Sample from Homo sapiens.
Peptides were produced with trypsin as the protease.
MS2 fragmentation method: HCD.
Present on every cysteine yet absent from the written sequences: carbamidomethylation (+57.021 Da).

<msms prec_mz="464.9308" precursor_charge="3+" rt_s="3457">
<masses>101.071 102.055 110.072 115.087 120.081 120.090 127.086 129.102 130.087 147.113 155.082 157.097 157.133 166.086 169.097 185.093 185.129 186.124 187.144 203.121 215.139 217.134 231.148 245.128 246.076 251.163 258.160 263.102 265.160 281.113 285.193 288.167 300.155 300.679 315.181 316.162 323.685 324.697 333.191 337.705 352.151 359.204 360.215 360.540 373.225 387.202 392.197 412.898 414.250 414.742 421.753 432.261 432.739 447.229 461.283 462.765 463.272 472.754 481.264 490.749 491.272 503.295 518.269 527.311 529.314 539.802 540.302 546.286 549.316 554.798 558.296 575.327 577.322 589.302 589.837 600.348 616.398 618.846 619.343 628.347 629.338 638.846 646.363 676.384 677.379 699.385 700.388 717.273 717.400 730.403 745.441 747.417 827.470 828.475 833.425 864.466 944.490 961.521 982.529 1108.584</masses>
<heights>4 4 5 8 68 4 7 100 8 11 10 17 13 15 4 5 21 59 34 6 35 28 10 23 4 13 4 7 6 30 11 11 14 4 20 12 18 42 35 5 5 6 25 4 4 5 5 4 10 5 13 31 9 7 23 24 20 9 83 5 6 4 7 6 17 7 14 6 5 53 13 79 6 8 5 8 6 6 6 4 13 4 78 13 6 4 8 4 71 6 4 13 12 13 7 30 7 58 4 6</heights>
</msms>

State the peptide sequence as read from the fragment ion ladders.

The precursor, m/z 464.9308 with charge state 3+, has neutral mass 1391.771 Da.

The y series is read from the C-terminus and starts from water plus a proton (19.018):
y1 147.113: +128.095 = K
y? 461.283: +314.170 = a mass that would fit K + W
y? 575.327: +114.044 = N
y? 646.363: +71.036 = A
y? 717.400: +71.037 = A
y? 864.466: +147.066 = F
y? 961.521: +97.055 = P
y? 1108.584: +147.063 = F
MH+ exceeds the last y ion by 284.19, corresponding to a mass that would fit K + R

Reading the b ions from the N-terminus, with a proton (1.007) as the start:
b? 157.097: +156.090 = a mass that would fit R, or G + V
b? 285.193: +128.096 = K
b? 432.261: +147.068 = F
b? 529.314: +97.053 = P
b? 676.384: +147.070 = F
b? 747.417: +71.033 = A

Sequence with mass gaps: [156.090 Da]KFPFAAN[314.170 Da]K.

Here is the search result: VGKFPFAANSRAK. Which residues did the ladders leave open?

The gap of 156.090 is VG, calculated 156.090.
The gap of 314.170 is SRA, calculated 314.170.
The peptide's calculated mass is 1391.767 Da.

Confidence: high
Ions assigned: 120.08 Imm-F, 129.10 a2+, 130.09 y1-NH3+, 147.11 y1+, 157.10 b2+, 186.12 int GK, 217.13 int FP-CO, 231.15 y4++, 245.13 int FP, 265.16 b5++, 285.19 b3+, 288.17 y5++, 323.69 y6++, 333.19 int GKF, 359.20 y7++, 373.23 int KFP, 387.20 int PFAA, 392.20 int FPF, 412.90 y11+++, 414.25 b4-H2O+, 432.26 b4+, 432.74 y8++, 461.28 y4+, 472.75 y9-NH3++, 481.26 y9++, 529.31 b5+, 546.29 y10-NH3++, 554.80 y10++, 558.30 y5-NH3+, 575.33 y5+, 618.85 y11++, 619.34 y11++ isotope, 628.35 y6-H2O+, 629.34 y6-NH3+, 638.85 y12-NH3++, 646.36 y6+, 676.38 b6+, 699.39 y7-H2O+, 717.40 y7+, 747.42 b7+, 864.47 y8+, 944.49 y9-NH3+, 961.52 y9+, 1108.58 y10+